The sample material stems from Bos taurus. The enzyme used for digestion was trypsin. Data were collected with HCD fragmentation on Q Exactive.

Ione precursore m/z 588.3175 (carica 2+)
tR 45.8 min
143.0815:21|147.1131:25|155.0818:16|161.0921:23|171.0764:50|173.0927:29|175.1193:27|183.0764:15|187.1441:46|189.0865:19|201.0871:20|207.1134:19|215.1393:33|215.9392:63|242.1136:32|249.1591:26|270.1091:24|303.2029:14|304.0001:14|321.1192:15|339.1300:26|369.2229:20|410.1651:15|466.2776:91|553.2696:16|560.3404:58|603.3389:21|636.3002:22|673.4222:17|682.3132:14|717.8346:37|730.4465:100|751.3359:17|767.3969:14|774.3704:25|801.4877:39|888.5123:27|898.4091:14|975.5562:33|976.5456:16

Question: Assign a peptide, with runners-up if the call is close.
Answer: EASSAGLGSIGVK
Probability: 99%

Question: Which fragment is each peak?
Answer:
ion	m/z
y1	147.1131
y3	303.2029
y6	560.3404
y7	673.4222
y8	730.4465
y9	801.4877
y10	888.5123
y11	975.5562
b2	201.0871
b2-H2O	183.0764
b3-H2O	270.1091
a2	173.0927

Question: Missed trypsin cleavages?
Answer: None.

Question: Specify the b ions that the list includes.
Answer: b2.

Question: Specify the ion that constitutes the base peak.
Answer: You are looking at y8 at m/z 730.4465, which corresponds to the last 8 residues (GLGSIGVK), charge 1+.

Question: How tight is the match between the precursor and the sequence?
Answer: Expected m/z 588.3170; deviation +0.9 ppm.